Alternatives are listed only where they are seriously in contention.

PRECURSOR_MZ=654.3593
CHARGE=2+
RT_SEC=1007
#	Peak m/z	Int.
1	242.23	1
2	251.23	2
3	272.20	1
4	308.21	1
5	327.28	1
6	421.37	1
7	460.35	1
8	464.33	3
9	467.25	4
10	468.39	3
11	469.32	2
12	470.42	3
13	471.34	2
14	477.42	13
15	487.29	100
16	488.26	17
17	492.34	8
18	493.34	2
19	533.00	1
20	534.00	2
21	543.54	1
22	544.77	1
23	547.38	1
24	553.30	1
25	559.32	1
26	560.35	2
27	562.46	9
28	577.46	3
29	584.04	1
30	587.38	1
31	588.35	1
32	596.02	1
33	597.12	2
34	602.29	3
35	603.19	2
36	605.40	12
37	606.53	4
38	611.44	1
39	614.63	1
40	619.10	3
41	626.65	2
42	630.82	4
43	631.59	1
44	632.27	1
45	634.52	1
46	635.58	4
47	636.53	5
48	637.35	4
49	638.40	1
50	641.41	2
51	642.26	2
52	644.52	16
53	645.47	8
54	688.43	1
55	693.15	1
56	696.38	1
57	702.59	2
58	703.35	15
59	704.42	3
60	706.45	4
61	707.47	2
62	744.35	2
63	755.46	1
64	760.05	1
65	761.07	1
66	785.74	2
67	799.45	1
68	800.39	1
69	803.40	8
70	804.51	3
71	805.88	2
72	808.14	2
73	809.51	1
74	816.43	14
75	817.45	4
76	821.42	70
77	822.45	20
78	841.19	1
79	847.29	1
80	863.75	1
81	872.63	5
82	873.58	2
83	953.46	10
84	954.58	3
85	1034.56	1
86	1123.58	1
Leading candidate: ALGLHLTDPSQR
Assignment confidence: very high, 99%
Molecular formula: C56H94N18O18
Calculated mass: 1306.6993 Da
Protein match: Catenin beta-1 (CTNNB1, P35222)
Position in protein: 365-376
Taxon: Homo sapiens
Cleavage: one end was not made by the enzyme
Order not shown by the fragments: G3-L4, P9-R12
Identified fragments: 487.29 y4; 602.29 y5; 703.35 y6; 816.43 y7; 953.46 y8; 477.42 y8++; 562.46 y10++; 619.10 y11++; 492.34 b5; 605.40 b6; 706.45 b7; 821.42 b8; 803.40 b8-H2O; 464.33 a5; 577.46 a6; 488.26 y4 iso1; 493.34 b5 iso1; 603.19 y5 iso1; 606.53 b6 iso1; 704.42 y6 iso1; 707.47 b7 iso1; 804.51 b8-H2O iso1; 817.45 y7 iso1; 822.45 b8 iso1; 954.58 y8 iso1

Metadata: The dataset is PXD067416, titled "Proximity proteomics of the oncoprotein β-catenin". Organism of origin: Homo sapiens. Protein cleavage by trypsin. Spectra were acquired by CID fragmentation; the instrument was LTQ Orbitrap Velos. Fragments were measured at unit resolution, so match them within 0.5 m/z.